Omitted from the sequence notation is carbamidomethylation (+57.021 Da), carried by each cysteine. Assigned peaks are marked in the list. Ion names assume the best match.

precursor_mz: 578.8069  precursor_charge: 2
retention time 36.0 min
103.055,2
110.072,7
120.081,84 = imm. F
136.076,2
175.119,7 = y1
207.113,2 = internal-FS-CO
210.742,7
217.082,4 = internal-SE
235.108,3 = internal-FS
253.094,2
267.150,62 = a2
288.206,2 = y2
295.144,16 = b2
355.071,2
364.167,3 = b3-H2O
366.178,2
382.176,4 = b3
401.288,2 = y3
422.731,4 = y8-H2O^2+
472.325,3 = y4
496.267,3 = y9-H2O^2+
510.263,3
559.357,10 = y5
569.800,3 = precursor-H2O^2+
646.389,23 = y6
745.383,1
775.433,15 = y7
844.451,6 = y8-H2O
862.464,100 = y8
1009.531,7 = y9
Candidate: FFSESSALIR
Est. probability: 99%
Monoisotopic mass: 1155.5924 Da
Precursor mass error: +5.9 ppm
Protein: Zinc finger protein 79 (ZNF79, Q15937)
Position in protein: 425-434
Stretches of unproven order: none

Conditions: Sampled organism(s): Homo sapiens. Sample conditions: strain: U2OS; material: cells; method: Q Exactive HF; fraction: F5. Enzyme: trypsin. Fragmented using HCD.